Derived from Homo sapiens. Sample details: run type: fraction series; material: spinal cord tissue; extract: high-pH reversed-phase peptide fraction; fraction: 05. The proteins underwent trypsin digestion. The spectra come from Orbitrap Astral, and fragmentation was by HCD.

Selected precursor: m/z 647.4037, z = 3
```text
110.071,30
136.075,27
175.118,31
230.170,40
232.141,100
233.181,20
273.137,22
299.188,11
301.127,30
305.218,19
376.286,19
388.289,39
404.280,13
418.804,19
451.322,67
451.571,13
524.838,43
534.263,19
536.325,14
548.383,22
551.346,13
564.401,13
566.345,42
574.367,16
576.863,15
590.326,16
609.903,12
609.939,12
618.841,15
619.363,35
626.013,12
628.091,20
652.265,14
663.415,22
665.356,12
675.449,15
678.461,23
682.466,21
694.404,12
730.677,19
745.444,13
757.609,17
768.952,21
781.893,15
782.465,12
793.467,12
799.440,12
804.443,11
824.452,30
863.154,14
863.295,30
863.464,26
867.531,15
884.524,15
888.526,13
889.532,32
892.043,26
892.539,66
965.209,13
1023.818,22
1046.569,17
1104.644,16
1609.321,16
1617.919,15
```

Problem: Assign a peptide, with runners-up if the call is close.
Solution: [TMTpro]-VK[TMTpro]PDVVQDK[TMTpro] [99%]

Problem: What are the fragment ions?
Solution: y1 = 451.32; y5 = 892.54; b4^2+ = 524.84; y2 = 566.35; y8^2+ = 768.95; b2^2+ = 418.80; a1 = 376.29; b5^2+ = 574.37; b8^2+ = 745.44; b1 = 404.28; y3 = 694.40; y4 = 793.47

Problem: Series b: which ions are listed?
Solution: b1, b2, b4, b5 and b8.

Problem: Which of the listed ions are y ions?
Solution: y1, y2, y3, y4, y5 and y8.

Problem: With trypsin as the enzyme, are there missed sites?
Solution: It has none.